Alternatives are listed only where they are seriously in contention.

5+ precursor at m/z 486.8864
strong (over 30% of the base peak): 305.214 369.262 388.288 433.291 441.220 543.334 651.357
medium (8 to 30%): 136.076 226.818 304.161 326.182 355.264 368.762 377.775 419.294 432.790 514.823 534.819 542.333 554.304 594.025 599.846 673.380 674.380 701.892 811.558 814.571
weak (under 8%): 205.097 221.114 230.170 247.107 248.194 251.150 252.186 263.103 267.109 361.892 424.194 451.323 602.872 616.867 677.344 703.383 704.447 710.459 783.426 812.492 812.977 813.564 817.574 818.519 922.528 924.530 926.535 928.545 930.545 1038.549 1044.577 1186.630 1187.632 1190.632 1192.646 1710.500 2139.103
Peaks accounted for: y2 at 304.161, y3 at 441.220, y3^2 at 221.114, y4 at 554.304, y5 at 651.357, y5^2 at 326.182, y6^2 at 542.333, y6^3 at 361.892, y7^2 at 599.846, y8^2 at 673.380, y9^2 at 701.892, y10^2 at 783.426, b1^2 at 369.262, b2^2 at 433.291, b3^2 at 514.823, b4^2 at 543.334, b5^2 at 616.867, b6^2 at 674.380, b7^3 at 594.025, y3-NH3 at 424.194, b4-NH3^2 at 534.819, b8-NH3^2 at 930.545, internal GF at 205.097, internal LH at 251.150, internal FD at 263.103, internal HE at 267.109, imm. Y at 136.076, cleaved tag at 305.214
Candidate: (tmtpro)-K(tmtpro)QYGFDK(tmtpro)PLHER
Posterior probability: 99%
Lower-ranked matches: nothing close
Monoisotopic mass: 2429.4001 Da | Error: -1.8 ppm | Explained intensity: 71% | Protein match: Peptide ABC transporter, permease protein (Bd0358, Q6MQU8) | Location: 75-86 | Taxon: Bdellovibrio bacteriovorus | Observed mass: 2429.396 Da

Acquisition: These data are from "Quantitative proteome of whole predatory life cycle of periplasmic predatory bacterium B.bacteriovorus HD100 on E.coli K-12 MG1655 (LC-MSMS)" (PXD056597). Sample from Bdellovibrio bacteriovorus HD100. The sample: strain: HD100 and K-12 MG1655; material: cell pellet; genotype: wild type; medium: Ca/HEPES buffer. Digestion was done with trypsin. Measurements were performed with Orbitrap Fusion Lumos as the instrument.